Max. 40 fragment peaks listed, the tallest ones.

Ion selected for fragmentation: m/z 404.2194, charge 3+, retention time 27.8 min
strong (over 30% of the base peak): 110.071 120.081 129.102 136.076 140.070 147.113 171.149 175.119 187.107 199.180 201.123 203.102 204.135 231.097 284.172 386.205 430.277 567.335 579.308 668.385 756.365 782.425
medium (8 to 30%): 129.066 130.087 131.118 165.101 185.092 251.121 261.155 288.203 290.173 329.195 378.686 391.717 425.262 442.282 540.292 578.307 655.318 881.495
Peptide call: TEVVNTHALAR [90%]
Chemical formula: C51H87N17O17; Matched intensity: 36%; Bonds covered: 7 of 10; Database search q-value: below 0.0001; Source protein: Reticulon (RTN3, G1TII2); Species: Oryctolagus cuniculus; Measured neutral mass: 1209.636 Da
Marked peaks: imm. H at 110.071, y1 at 175.119, a2 at 203.102, b2 at 231.097, y5^2 at 284.172, y7^2 at 391.717, y4 at 430.277, y5 at 567.335, y6 at 668.385, y7 at 782.425, y8 at 881.495
Another precursor seems to contribute: LQDVTDDHIR/3 at m/z 404.54, with y2 at 288.203, y3 at 425.262, y4 at 540.292, y5 at 655.318, y6 at 756.365

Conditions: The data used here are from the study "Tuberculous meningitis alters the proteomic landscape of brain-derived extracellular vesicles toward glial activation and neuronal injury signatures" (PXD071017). The sample comes from Oryctolagus cuniculus. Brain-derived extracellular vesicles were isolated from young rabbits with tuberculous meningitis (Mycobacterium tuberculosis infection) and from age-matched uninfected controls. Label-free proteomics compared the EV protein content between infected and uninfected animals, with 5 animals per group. The sample: material: brain-derived extracellular vesicles. Peptides were generated by digestion with trypsin. The peptides were measured on Orbitrap Exploris 240.